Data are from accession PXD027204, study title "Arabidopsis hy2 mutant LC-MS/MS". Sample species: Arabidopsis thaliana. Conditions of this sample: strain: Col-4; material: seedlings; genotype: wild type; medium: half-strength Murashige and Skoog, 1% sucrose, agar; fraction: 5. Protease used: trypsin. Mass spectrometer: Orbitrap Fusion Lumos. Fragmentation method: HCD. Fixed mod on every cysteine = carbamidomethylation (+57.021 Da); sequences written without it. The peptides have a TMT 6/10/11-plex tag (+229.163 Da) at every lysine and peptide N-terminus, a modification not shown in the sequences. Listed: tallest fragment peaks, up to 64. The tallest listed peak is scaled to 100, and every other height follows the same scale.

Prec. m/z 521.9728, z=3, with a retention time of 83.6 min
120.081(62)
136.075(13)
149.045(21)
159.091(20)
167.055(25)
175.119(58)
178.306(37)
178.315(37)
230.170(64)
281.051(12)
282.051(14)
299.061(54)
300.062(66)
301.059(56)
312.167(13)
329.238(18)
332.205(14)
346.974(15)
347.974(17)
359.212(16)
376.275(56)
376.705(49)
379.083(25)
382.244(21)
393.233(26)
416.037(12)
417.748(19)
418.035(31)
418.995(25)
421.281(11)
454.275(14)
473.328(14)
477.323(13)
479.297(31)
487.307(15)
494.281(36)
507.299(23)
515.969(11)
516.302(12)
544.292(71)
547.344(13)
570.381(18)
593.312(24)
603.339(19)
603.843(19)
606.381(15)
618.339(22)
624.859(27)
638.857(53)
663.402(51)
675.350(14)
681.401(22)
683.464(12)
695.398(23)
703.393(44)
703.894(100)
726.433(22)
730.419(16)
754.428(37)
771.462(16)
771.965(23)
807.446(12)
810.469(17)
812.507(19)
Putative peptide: not identified